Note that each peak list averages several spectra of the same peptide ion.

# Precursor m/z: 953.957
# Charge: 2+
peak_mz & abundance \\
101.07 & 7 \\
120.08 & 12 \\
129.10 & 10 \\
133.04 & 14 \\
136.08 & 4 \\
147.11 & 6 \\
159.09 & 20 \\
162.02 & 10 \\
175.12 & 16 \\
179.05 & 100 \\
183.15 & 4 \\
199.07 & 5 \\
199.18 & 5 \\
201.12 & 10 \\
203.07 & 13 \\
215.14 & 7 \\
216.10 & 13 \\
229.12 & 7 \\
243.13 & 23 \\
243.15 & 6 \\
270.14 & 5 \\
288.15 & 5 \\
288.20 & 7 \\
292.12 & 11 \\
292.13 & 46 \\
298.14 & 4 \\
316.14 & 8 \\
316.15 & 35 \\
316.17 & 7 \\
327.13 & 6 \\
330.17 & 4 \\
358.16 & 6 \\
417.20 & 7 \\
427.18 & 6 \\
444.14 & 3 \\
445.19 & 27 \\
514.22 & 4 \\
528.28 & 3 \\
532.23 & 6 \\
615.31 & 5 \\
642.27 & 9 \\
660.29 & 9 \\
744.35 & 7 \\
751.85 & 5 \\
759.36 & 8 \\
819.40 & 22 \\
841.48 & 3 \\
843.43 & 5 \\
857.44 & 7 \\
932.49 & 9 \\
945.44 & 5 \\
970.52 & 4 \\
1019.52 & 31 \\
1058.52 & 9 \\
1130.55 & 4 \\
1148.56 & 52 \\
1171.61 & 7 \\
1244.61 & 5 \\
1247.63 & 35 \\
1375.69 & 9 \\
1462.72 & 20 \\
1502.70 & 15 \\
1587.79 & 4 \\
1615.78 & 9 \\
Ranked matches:
1) SDLESQVESLREELIC(+57.02), 99%
Modified residues: carbamidomethylation on C16 | Molecular formula: C78H131N21O32S | Protein match: Keratin, type I cuticular Ha4 (KRT34, O76011) | Residues: 174-189 | Residues whose order the peaks leave open: S1-D2
Peaks accounted for: 179.05 y1 +C(+57.02), 292.13 y2 +I, 819.40 y6, 932.49 y7 +L, 1019.52 y8 +S, 1148.56 y9 +E, 1247.63 y10 +V, 1375.69 y11 +Q, 1462.72 y12 +S, 203.07 b2 +SD, 316.15 b3 +L, 445.19 b4 +E, 532.23 b5 +S, 660.29 b6 +Q, 759.36 b7 +V, 1244.61 b11, 1502.70 b13 +EE, 751.85 b13^2, 1615.78 b14 +L, 1130.55 y9-18, 615.31 y10-18^2, 298.14 b3-18, 427.18 b4-18, 514.22 b5-18, 642.27 b6-18, 288.15 a3, 417.20 a4, 1587.79 a14, 201.12 int SL, 215.14 int LE-28, 216.10 int SQ, 229.12 int DL, 243.13 int LE, 330.17 int LES, 358.16 int DLE, 528.28 int LREE, 101.07 imm Q, 133.04 imm C(cam)

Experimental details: Species sampled: Homo sapiens. Fragmentation by HCD.